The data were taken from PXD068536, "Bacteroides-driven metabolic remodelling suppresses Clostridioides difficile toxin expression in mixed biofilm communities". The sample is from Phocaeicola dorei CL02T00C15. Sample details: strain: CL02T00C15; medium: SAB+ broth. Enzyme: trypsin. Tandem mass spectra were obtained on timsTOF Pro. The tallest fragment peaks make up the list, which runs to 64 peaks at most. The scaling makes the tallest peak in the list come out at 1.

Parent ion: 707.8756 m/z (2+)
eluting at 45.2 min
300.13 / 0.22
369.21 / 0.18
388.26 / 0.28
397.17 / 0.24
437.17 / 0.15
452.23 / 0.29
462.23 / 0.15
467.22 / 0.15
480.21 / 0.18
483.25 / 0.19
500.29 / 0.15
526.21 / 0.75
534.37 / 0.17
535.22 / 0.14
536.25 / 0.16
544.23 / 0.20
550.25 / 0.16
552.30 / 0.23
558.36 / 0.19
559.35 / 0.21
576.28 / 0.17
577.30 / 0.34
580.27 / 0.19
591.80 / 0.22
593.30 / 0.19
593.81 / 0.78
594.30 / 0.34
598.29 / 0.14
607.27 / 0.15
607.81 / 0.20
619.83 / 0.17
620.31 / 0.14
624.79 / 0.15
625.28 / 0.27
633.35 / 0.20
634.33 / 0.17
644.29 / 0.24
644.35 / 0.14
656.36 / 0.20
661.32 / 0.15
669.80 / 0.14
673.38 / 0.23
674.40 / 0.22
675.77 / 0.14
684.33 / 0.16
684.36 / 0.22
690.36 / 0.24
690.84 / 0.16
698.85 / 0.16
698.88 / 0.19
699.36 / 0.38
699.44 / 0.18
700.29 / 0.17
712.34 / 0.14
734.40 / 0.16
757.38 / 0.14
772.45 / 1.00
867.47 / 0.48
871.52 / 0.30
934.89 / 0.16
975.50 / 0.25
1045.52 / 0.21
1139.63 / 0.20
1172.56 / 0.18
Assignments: 388.26 is y3 | 558.36 is y5 | 673.38 is y6 | 772.45 is y7 | 871.52 is y8 | 544.23 is b5 | 656.36 is y6-NH3 | 397.17 is b4-H2O | 526.21 is b5-H2O | 625.28 is b6-H2O | 698.88 is prec-H2O++ | 699.36 is prec-NH3++
Sequence: ELGDEVVDGLIQK [0.90]
Chemical formula: C61H103N15O23
Matched intensity: 29%
Cleavages seen: 5 of 12
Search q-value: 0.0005
Precursor neutral mass: 1413.737 Da
Order not fixed by the main ion series: E1-E5, G9-L10, I11-K13